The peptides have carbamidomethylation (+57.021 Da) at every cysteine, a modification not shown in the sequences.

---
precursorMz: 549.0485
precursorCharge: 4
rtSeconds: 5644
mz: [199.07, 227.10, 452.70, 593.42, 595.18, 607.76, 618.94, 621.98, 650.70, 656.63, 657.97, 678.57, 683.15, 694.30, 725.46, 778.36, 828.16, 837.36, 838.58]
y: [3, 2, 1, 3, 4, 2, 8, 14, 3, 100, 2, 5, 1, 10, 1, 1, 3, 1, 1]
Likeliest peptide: LLLAKVSLLGPDHFQEHFE
Match probability: 99%
Alternatives: none
Calculated mass: 2192.1630 Da; Precursor mass error: +0.9 ppm; Intensity explained: 93%; Backbone bonds with an ion: 9 of 18; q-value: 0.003; Precursor neutral mass: 2192.165 Da; Residues the ladder does not order: V6-S7, P11-E19
Explained peaks: 199.07 a2, 227.10 b2, 593.42 y9 2+, 595.18 y15 3+, 618.94 y16 3+, 621.98 y10 2+, 656.63 y17 3+, 678.57 y11 2+, 694.30 y18 3+, 725.46 b7, 828.16 y14 2+, 838.58 b8

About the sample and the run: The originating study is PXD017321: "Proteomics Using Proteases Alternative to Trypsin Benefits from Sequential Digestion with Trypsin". The analysed material came from Schizosaccharomyces pombe OY26. The sample: strain: oy26; material: whole cell lysate; extract: in-gel digest with GluC. The digestion used Glu-C. The spectra come from LTQ Orbitrap Elite, and fragmentation was by CID. The fragment scans are low resolution (about ±0.5 m/z).